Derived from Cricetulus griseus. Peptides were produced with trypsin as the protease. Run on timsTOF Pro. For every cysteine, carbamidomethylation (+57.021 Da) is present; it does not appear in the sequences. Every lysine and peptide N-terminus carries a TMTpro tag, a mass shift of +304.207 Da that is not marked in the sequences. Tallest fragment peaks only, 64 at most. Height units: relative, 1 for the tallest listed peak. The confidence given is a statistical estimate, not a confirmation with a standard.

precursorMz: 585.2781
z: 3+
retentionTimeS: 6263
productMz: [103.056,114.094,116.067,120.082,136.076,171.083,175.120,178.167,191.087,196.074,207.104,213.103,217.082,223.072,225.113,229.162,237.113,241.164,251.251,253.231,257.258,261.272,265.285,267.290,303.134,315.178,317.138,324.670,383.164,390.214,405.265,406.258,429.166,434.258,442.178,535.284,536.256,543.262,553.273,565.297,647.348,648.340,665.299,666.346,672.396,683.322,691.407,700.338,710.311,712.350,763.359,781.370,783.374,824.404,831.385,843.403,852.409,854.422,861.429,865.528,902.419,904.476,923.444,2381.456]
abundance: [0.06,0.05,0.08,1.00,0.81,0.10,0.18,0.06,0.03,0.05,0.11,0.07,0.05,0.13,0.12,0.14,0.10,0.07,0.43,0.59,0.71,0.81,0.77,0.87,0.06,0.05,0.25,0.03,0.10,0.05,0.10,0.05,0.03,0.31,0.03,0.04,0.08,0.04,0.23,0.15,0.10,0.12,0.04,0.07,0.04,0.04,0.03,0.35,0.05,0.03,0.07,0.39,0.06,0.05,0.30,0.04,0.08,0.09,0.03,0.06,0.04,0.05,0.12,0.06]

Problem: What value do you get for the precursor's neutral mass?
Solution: 1752.812 Da = 3 × (m/z − 1.00728).

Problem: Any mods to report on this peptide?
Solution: None.

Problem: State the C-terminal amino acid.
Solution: Arginine, symbol R.

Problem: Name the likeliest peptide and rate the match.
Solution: EMTDAAMFYTNR
Probability correct: 99%

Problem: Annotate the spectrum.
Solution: 175.120 y1 +R, 390.214 y3 +TN, 553.273 y4 +Y, 700.338 y5 +F, 831.385 y6 +M, 902.419 y7 +A, 434.258 b1 +E, 565.297 b2 +M, 666.346 b3 +T, 781.370 b4 +D, 852.409 b5 +A, 923.444 b6 +A, 683.322 y5-NH3, 648.340 b3-H2O, 763.359 b4-H2O, 406.258 a1, 442.178 int. MFY, 120.082 Imm-F, 136.076 Imm-Y